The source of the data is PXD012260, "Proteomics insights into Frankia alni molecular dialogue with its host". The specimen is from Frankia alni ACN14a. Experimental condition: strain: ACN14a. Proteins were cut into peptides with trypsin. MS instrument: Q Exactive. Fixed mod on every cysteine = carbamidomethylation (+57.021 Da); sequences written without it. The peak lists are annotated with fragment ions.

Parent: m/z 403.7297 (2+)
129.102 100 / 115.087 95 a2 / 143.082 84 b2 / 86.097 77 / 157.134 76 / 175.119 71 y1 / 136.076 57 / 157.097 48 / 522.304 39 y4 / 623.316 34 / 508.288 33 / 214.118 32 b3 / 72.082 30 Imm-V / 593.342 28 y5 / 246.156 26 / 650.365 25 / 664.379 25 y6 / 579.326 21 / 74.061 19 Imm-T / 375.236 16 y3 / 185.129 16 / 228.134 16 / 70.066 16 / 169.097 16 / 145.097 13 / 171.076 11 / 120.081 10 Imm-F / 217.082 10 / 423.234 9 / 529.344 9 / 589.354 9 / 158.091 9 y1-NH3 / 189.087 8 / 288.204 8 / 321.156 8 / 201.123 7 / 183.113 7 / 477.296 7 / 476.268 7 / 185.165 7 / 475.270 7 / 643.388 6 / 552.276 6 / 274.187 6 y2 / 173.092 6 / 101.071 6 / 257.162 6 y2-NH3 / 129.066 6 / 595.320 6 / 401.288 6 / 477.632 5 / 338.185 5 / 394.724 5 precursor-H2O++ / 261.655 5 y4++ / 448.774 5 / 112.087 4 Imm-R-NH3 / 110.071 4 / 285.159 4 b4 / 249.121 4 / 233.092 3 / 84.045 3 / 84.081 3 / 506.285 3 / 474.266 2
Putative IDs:
1. AAAAFTVR: 99%
Monoisotopic mass: 805.4446 Da; Precursor error: +0.3 ppm; Protein: DUF1015 domain-containing protein (FRAAL5189, Q0RFB7); Protein positions: 274-281; Protein's organism: Frankia alni; Order taken from the database: none
Likely interfering peptide: GVAAGLYR, 2+, precursor 403.73. Ions: 157.097 b2, 228.134 b3, 338.185 y2, 508.288 y4, 579.326 y5, 650.365 y6